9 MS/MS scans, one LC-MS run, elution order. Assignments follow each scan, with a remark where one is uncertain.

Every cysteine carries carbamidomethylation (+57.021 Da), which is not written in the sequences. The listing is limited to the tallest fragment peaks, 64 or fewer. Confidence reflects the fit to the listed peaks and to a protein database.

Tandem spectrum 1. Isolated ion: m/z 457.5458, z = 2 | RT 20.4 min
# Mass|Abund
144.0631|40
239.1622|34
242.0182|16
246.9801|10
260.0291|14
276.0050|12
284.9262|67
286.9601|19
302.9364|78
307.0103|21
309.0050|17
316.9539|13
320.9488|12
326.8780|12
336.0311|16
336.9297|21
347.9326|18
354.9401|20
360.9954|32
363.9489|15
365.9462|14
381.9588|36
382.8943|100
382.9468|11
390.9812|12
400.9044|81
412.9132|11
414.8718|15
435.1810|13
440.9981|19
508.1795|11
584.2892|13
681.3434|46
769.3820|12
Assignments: nothing assigned
Best match: no reliable match

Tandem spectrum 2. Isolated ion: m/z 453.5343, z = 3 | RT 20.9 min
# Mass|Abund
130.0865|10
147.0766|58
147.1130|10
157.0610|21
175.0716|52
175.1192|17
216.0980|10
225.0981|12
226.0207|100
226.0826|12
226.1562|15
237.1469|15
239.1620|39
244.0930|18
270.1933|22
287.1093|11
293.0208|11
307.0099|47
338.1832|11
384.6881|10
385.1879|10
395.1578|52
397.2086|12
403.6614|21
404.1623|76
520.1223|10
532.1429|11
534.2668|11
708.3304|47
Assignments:
| m/z | ion |
|---|---|
| 147.1130 | y1 |
| 397.2086 | y3 |
| 534.2668 | y4 |
| 708.3304 | y6 |
| 175.0716 | b2 |
| 130.0865 | y1-17 |
| 157.0610 | b2-18 |
| 244.0930 | b3-18 |
| 147.0766 | a2 |
Best match: SSSSSSQSSHSYK (prob. 90%)
Chemical formula: C53H83N17O25; Theoretical neutral mass: 1357.5746 Da; Organism: Homo sapiens

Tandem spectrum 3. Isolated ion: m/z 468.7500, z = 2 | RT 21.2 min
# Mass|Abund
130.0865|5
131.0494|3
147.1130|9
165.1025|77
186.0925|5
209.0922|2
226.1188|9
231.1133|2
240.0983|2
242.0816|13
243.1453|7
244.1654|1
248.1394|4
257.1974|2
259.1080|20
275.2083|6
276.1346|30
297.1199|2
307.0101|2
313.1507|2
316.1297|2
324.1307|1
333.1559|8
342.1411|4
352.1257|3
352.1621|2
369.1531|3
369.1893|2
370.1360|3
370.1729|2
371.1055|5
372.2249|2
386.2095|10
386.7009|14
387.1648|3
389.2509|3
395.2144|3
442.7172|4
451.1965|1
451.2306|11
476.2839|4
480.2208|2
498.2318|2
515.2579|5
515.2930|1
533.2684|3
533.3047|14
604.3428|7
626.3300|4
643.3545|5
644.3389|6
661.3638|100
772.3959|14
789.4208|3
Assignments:
| m/z | ion |
|---|---|
| 147.1130 | y1 |
| 275.2083 | y2 |
| 389.2509 | y3 |
| 476.2839 | y4 |
| 533.3047 | y5 |
| 604.3428 | y6 |
| 661.3638 | y7 |
| 789.4208 | y8 |
| 395.2144 | y8(2+) |
| 276.1346 | b2 |
| 333.1559 | b3 |
| 130.0865 | y1-17 |
| 257.1974 | y2-18 |
| 372.2249 | y3-17 |
| 515.2930 | y5-18 |
| 643.3545 | y7-18 |
| 644.3389 | y7-17 |
| 772.3959 | y8-17 |
| 386.2095 | y8-18(2+) |
| 386.7009 | y8-17(2+) |
| 259.1080 | b2-17 |
| 316.1297 | b3-17 |
| 387.1648 | b4-17 |
| 248.1394 | a2 |
| 243.1453 | NK internal |
Best match: FQGAGSNKK (prob. 99%)
Chemical formula: C40H65N13O13; Theoretical neutral mass: 935.4825 Da; Organism: Homo sapiens

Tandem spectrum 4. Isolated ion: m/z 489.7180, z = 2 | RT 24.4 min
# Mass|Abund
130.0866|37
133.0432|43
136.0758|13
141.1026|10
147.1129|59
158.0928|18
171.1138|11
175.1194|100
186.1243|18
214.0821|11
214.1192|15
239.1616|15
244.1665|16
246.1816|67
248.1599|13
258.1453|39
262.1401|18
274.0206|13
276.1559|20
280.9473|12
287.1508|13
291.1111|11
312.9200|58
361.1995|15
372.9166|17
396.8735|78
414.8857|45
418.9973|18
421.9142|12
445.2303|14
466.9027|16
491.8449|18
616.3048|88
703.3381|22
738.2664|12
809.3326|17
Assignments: nothing assigned
Best match: no reliable match

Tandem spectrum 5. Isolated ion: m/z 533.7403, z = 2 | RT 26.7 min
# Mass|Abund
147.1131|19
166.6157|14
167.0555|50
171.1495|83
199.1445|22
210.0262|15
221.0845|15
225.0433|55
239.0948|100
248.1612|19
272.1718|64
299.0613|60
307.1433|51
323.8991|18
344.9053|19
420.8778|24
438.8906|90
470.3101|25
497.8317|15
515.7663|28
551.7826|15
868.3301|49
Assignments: nothing assigned
Best match: not identified

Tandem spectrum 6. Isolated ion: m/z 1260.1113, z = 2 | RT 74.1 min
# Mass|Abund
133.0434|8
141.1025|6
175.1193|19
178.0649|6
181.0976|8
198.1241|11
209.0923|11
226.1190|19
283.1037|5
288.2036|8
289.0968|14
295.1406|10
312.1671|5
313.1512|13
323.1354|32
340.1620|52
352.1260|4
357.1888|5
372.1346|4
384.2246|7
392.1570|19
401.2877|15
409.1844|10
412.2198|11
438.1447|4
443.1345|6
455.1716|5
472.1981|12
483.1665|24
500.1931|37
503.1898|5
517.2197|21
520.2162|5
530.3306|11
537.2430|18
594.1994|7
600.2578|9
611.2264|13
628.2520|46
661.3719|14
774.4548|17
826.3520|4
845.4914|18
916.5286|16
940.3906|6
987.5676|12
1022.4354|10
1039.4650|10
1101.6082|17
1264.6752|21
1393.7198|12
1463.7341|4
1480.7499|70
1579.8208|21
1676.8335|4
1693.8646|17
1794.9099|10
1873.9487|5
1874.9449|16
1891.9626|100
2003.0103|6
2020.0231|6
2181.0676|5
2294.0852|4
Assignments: nothing assigned
Best match: unknown

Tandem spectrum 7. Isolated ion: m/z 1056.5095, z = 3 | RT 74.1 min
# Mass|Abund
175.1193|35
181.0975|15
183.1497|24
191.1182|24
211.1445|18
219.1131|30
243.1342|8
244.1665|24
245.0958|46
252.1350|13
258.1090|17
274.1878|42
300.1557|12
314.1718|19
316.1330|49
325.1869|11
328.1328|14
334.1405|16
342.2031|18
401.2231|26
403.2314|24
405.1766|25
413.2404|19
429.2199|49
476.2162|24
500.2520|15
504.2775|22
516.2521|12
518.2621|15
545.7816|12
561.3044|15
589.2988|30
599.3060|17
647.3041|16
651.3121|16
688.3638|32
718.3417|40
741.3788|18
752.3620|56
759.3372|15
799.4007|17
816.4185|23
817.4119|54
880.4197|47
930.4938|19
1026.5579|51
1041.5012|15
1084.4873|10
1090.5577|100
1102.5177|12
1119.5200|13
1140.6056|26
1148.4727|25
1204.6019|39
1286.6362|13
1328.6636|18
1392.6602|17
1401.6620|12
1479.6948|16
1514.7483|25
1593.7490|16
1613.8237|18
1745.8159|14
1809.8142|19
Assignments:
| m/z | ion |
|---|---|
| 175.1193 | y1 |
| 274.1878 | y2 |
| 403.2314 | y3 |
| 504.2775 | y4 |
| 651.3121 | y5 |
| 752.3620 | y6 |
| 880.4197 | y7 |
| 1090.5577 | y9 |
| 545.7816 | y9(2+) |
| 1204.6019 | y10 |
| 1392.6602 | y12 |
| 1479.6948 | y13 |
| 1593.7490 | y14 |
| 1809.8142 | y16 |
| 1119.5200 | y20(2+) |
| 219.1131 | b2 |
| 405.1766 | b4 |
| 476.2162 | b5 |
| 589.2988 | b6 |
| 718.3417 | b7 |
| 817.4119 | b8 |
| 930.4938 | b9 |
| 688.3638 | y6-64 |
| 816.4185 | y7-64 |
| 1026.5579 | y9-64 |
| 1140.6056 | y10-64 |
| 1328.6636 | y12-64 |
| 1745.8159 | y16-64 |
| 799.4007 | b8-18 |
| 191.1182 | a2 |
| 561.3044 | a6 |
| 183.1497 | IP-28 internal |
| 211.1445 | IP internal |
| 243.1342 | LE internal |
| 245.0958 | PM[Oxidation] internal |
| 258.1090 | ADA internal |
| 300.1557 | DAL internal |
| 314.1718 | ALE internal |
| 316.1330 | PM[Oxidation]A internal |
| 325.1869 | NPI internal |
| 334.1405 | FAD internal |
| 342.2031 | LEV internal |
| 413.2404 | ALEV internal |
| 429.2199 | IPM[Oxidation]A internal |
| 516.2521 | PM[Oxidation]ALS internal |
Best match: AFADALEVIPM[Oxidation]ALSENSGMNPIQTM[Oxidation]TEVR (prob. 98%)
Chemical formula: C134H219N35O47S3; Theoretical neutral mass: 3166.4985 Da; Organism: Homo sapiens

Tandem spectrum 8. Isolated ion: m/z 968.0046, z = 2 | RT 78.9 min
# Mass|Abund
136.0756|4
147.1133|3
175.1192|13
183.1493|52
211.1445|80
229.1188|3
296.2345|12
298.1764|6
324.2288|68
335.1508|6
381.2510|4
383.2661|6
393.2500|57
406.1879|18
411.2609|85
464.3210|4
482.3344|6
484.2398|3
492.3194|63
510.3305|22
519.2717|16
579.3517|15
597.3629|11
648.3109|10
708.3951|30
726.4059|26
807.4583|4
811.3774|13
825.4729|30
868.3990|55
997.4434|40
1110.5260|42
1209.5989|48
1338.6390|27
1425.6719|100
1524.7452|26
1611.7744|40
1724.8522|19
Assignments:
| m/z | ion |
|---|---|
| 175.1192 | y1 |
| 1524.7452 | y13 |
| 1611.7744 | y14 |
| 1724.8522 | y15 |
| 211.1445 | b2 |
| 324.2288 | b3 |
| 411.2609 | b4 |
| 393.2500 | b4-18 |
| 183.1493 | a2 |
| 296.2345 | a3 |
| 383.2661 | a4 |
| 298.1764 | PLS internal |
| 136.0756 | immonium Y |
Best match: LPLSYLQTQDTDAASRR (prob. 90%)
Chemical formula: C82H135N25O29; Theoretical neutral mass: 1933.9858 Da; Organism: Homo sapiens

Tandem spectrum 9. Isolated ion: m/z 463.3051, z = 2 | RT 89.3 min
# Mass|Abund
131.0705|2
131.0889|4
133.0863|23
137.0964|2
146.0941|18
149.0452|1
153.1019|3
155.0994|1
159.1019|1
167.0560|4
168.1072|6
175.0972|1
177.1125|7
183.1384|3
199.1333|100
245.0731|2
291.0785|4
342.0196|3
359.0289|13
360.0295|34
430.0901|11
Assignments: nothing assigned
Best match: no confident match

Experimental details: Material from Homo sapiens was analysed. Sample details: treatment: no cross-linker; extract: anti-CCT antibody immunoprecipitation. enzyme=trypsin. Acquisition details: instrument Q Exactive HF, fragmentation HCD.